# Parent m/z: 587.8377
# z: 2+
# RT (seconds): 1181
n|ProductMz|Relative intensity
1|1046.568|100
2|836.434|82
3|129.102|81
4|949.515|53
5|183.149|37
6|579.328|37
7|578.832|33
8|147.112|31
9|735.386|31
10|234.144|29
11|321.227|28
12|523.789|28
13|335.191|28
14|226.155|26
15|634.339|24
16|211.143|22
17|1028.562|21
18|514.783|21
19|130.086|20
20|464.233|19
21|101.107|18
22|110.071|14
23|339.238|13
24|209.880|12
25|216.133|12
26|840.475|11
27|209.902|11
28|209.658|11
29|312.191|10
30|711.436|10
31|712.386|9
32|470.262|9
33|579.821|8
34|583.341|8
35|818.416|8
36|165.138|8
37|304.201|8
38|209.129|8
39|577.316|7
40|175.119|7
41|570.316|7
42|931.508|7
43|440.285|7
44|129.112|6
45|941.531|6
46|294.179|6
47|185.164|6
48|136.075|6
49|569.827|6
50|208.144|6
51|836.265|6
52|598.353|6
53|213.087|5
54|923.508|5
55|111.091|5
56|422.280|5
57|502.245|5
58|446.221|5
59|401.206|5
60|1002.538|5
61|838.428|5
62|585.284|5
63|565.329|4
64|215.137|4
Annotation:
  147.11 y1
  234.14 y2
  335.19 y3
  464.23 y4
  577.32 y5
  634.34 y6
  735.39 y7
  836.43 y8
  949.52 y9
  1046.57 y10
  523.79 y10^2
  226.16 b2
  339.24 b3
  440.29 b4
  598.35 b6
  711.44 b7
  840.48 b8
  941.53 b9
  1028.56 b10
  514.78 b10^2
  129.10 y1-18
  130.09 y1-17
  216.13 y2-18
  446.22 y4-18
  818.42 y8-18
  931.51 y9-18
  208.14 b2-18
  209.13 b2-17
  321.23 b3-18
  923.51 b9-18
  101.11 a1
  578.83 precursor-18^2
  579.33 precursor-17^2
  183.15 int PL-28
  211.14 int PL
  215.14 int LT
  294.18 int PLT-18
  312.19 int PLT
  470.26 int PLTTG
  583.34 int PLTTGI
Proposed sequence: KPLTTGIETSK (confidence 99%)
Modifications: none
Monoisotopic mass: 1173.6605 Da
Explained intensity: 84%
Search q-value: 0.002
Precursor neutral mass: 1173.661 Da

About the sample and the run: Cleaved with trypsin. Measured on Q Exactive HF.